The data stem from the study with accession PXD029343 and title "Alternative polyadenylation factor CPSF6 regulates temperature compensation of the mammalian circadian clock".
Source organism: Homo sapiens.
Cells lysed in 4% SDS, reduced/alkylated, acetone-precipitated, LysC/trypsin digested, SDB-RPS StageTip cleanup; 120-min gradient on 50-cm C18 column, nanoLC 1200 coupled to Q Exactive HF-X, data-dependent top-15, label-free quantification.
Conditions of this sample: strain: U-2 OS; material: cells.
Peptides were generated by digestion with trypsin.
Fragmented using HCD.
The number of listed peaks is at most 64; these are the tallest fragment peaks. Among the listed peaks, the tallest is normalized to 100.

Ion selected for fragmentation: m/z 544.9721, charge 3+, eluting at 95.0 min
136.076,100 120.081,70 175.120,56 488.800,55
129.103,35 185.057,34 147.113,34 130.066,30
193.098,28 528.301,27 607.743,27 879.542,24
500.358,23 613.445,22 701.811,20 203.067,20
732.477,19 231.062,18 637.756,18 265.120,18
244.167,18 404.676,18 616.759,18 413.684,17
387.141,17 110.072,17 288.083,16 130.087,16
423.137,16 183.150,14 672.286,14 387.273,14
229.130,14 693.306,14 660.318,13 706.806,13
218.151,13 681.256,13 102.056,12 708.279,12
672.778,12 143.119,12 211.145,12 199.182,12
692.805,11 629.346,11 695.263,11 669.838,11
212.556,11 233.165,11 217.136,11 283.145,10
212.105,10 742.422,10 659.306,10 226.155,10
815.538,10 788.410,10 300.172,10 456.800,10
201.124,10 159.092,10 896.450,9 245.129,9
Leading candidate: TM(ox)LETEEGILLLVR (90%)
Elemental formula: C71H125N17O24S
Theoretical neutral mass: 1631.8804 Da
Error: +8.6 ppm
Share of listed intensity explained: 11%
Bond coverage: 5 of 13
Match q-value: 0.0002
Protein: Protein diaphanous homolog 1 (DIAPH1, O60610)
Residues: 233-246
Taxon: Homo sapiens
Measured neutral mass: 1631.894 Da
Order taken from the database: T1-E6, E7-I9, L12-V13
Annotation: 102.056 = imm E, 175.120 = y1, 387.273 = y3, 456.800 = y8(2+), 500.358 = y4, 613.445 = y5